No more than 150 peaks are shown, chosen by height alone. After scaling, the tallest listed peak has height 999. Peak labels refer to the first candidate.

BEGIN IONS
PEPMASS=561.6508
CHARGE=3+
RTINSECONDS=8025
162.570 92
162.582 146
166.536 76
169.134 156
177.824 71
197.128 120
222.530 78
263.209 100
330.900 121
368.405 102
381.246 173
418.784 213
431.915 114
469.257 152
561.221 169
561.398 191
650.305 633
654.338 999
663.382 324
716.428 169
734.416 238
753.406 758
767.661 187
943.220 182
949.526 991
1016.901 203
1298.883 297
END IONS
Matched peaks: 469.257 = y3; 654.338 = y5; 753.406 = y6; 949.526 = y8; 381.246 = b4; 663.382 = b7; 734.416 = b8; 169.134 = internal-VP-CO; 197.128 = internal-VP
Interpretation: APLVPQGAPVVNAFFR
Certainty: probable, 90%
PTMs: none | Precursor error: +0.1 ppm | Matched intensity: 55% | Cleavages seen: 6 of 15 | Observed mass: 1681.931 Da

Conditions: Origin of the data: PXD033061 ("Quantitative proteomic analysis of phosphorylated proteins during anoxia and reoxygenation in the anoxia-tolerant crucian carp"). Species: Carassius carassius. Digestion of the proteins employed trypsin. Instrument for these spectra: Q Exactive.